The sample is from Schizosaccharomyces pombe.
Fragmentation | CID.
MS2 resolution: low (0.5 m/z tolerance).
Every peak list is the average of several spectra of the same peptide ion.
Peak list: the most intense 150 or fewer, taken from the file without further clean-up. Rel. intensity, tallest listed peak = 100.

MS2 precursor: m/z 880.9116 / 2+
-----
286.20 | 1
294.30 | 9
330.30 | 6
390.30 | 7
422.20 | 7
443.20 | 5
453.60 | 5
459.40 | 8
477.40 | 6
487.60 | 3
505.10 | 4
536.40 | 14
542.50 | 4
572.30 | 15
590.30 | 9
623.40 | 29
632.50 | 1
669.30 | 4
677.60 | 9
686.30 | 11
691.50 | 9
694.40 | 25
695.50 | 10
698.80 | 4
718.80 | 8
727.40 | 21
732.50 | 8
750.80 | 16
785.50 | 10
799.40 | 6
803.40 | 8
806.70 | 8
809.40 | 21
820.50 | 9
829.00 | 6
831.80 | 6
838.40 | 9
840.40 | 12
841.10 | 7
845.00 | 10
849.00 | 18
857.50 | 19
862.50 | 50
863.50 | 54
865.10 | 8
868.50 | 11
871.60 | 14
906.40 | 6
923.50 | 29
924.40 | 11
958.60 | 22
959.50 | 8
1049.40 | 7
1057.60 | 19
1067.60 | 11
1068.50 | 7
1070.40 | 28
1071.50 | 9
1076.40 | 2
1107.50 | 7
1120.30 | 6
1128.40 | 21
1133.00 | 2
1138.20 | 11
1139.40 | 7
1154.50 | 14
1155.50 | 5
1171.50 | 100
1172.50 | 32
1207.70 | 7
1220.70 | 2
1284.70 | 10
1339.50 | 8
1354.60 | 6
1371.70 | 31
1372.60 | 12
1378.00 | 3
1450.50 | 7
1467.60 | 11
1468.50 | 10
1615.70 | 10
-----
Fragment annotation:
y2	294.30
y3	422.20
y4	536.40
y5	623.40
y6	694.40
y7	809.40
y8	923.50
y9	1070.40
y10	1171.50
y11	1284.70
y12	1371.70
y12²⁺	686.30
y13²⁺	750.80
b3	390.30
b4	477.40
b5	590.30
b6	691.50
b7	838.40
b9	1067.60
b12	1339.50
b13	1467.60
y8-NH3	906.40
y10-NH3	1154.50
y12-NH3	1354.60
b4-H2O	459.40
b5-H2O	572.30
b7-H2O	820.50
b9-H2O	1049.40
b11-H2O	1207.70
y6 13C	695.50
y8 13C	924.40
b9 13C	1068.50
y9 13C	1071.50
y10-NH3 13C	1155.50
y10 13C	1172.50
y12 13C	1372.60
b13 13C	1468.50
Peptide matches:
1. FIESITM(ox)NDASNQFK: 99%
Intensity explained: 56%
Species: Schizosaccharomyces pombe
Order taken from the database: F1-I2, F14-K15